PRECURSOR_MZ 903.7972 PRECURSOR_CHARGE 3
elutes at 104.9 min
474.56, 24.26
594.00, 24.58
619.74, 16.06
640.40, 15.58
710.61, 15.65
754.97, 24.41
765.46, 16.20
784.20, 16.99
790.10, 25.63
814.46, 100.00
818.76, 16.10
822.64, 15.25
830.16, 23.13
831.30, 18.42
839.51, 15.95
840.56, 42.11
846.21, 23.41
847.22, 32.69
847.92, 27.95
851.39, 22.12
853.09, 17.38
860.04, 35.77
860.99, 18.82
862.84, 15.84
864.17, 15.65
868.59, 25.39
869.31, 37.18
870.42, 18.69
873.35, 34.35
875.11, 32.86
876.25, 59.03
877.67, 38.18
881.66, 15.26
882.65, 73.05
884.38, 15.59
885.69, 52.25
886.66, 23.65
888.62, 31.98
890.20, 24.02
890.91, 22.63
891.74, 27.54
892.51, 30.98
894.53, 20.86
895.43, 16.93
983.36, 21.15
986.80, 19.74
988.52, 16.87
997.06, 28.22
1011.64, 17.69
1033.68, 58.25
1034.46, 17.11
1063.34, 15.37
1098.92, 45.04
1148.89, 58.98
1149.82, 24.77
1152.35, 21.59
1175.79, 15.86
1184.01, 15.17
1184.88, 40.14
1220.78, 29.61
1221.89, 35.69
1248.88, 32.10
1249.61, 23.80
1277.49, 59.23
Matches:
* [Carbamidomethyl]-VGEATETALTTLVEKMNVFNTEVR: 0.55
* VGE[Carbamidomethyl]ATETALTTLVEKMNVFNTEVR: 0.25
Peak identities for the first candidate:
474.56, 24.26 ?
594.00, 24.58 ?
619.74, 16.06 ?
640.40, 15.58 ?
710.61, 15.65 ?
754.97, 24.41 ?
765.46, 16.20 y6+
784.20, 16.99 ?
790.10, 25.63 y13++ or y21+++
814.46, 100.00 ?
818.76, 16.10 ?
822.64, 15.25 ?
830.16, 23.13 ?
831.30, 18.42 ?
839.51, 15.95 ?
840.56, 42.11 y14++
846.21, 23.41 ?
847.22, 32.69 ?
847.92, 27.95 ?
851.39, 22.12 ?
853.09, 17.38 ?
860.04, 35.77 ?
860.99, 18.82 ?
862.84, 15.84 ?
864.17, 15.65 ?
868.59, 25.39 ?
869.31, 37.18 ?
870.42, 18.69 ?
873.35, 34.35 ?
875.11, 32.86 ?
876.25, 59.03 ?
877.67, 38.18 ?
881.66, 15.26 ?
882.65, 73.05 ?
884.38, 15.59 ?
885.69, 52.25 ?
886.66, 23.65 ?
888.62, 31.98 ?
890.20, 24.02 ?
890.91, 22.63 y15++
891.74, 27.54 ?
892.51, 30.98 ?
894.53, 20.86 ?
895.43, 16.93 ?
983.36, 21.15 y17++
986.80, 19.74 ?
988.52, 16.87 ?
997.06, 28.22 ?
1011.64, 17.69 ?
1033.68, 58.25 y18++
1034.46, 17.11 ?
1063.34, 15.37 ?
1098.92, 45.04 ?
1148.89, 58.98 y20++
1149.82, 24.77 ?
1152.35, 21.59 ?
1175.79, 15.86 ?
1184.01, 15.17 y21++
1184.88, 40.14 ?
1220.78, 29.61 ?
1221.89, 35.69 ?
1248.88, 32.10 y22++
1249.61, 23.80 ?
1277.49, 59.23 y23++

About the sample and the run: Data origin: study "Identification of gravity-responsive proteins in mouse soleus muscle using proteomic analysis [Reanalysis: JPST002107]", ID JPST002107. The sample analysed here came from Mus musculus. The sample: strain: C57BL/6J; material: soleus muscle; treatment: hindlimb unloading. The proteins were cleaved with trypsin. For these measurements the instrument was LTQ Orbitrap Elite. Fragments were measured at unit resolution, so match them within 0.5 m/z.